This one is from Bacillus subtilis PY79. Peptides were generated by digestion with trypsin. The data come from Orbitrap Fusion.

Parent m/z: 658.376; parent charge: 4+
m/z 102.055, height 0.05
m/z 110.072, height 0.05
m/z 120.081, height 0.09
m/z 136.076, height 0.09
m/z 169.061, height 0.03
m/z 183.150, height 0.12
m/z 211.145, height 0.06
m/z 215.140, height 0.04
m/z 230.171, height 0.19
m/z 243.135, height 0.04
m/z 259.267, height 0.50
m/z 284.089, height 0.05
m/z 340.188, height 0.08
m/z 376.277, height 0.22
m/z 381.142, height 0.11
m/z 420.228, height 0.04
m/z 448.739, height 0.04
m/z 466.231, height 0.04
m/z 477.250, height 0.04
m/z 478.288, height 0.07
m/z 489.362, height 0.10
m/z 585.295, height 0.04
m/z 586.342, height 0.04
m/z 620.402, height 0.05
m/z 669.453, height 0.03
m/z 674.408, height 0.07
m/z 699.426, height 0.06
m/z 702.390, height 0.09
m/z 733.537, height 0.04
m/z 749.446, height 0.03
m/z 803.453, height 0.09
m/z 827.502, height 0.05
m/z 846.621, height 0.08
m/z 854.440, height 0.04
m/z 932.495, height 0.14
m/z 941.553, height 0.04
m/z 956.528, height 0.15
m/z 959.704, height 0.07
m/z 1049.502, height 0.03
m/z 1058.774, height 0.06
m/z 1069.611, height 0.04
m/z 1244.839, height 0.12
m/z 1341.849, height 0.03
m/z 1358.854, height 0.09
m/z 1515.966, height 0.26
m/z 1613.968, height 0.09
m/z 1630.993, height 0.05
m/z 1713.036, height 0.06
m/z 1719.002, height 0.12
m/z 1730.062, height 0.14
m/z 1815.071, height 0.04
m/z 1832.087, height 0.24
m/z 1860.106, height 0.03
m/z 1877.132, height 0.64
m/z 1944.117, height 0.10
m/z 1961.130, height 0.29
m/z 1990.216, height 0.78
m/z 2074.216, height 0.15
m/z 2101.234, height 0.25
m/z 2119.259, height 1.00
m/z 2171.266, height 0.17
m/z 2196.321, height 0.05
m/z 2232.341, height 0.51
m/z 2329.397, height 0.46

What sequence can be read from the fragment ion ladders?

The precursor ion at m/z 658.376 carries charge 4+, so its neutral mass is 2629.475 Da.

y ladder as read from the C-terminus, with water plus a proton (19.018) as the base:
y1 376.277: +357.259 = K(+229.16)
y2 733.537: +357.260 = K(+229.16)
y3 846.621: +113.084 = L/I
y4 959.704: +113.083 = L/I
y5 1058.774: +99.070 = V
y ion 1244.839: +186.065 = a gap that fits W, or A + D, or E + G (order open)
y ion 1515.966: +271.127 = a gap that fits D + R (order open)
y ion 1630.993: +115.027 = D
y ion 1730.062: +99.069 = V
y ion 1877.132: +147.070 = F
y ion 1990.216: +113.084 = L/I
y ion 2119.259: +129.043 = E
y ion 2232.341: +113.082 = L/I
y ion 2329.397: +97.056 = P
The last y ion falls 301.09 short of MH+, which corresponds to a gap (residues unknown)

Putting the steps together: [301.09]PLELFVD[271.127][186.065]VLLK[TMT6plex]K[TMT6plex]. This is not a full sequence. L is written for L/I.

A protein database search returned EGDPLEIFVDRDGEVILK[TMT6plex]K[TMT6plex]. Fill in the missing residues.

301.09 Da is EGD, whose residues add up to 301.091.
271.127 Da is RD, whose residues add up to 271.128.
186.065 Da is GE, whose residues add up to 186.064.
Total: 2629.473 Da calculated, 2629.475 Da from the precursor.

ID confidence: 99%
Ion assignments:
m/z 102.055: a1
m/z 120.081: immonium F
m/z 169.061: b2-H2O
m/z 183.150: internal PL-CO
m/z 211.145: internal PL
m/z 215.140: internal LE-CO
m/z 230.171: whole tag
m/z 243.135: internal LE
m/z 284.089: b3-H2O
m/z 340.188: internal PLE
m/z 376.277: y1
m/z 381.142: b4-H2O
m/z 733.537: y2
m/z 846.621: y3
m/z 959.704: y4
m/z 1058.774: y5
m/z 1244.839: y7
m/z 1341.849: y8-H2O
m/z 1515.966: y9
m/z 1613.968: y10-NH3
m/z 1630.993: y10
m/z 1713.036: y11-NH3
m/z 1730.062: y11
m/z 1860.106: y12-NH3
m/z 1877.132: y12
m/z 1990.216: y13
m/z 2101.234: y14-H2O
m/z 2119.259: y14
m/z 2232.341: y15
m/z 2329.397: y16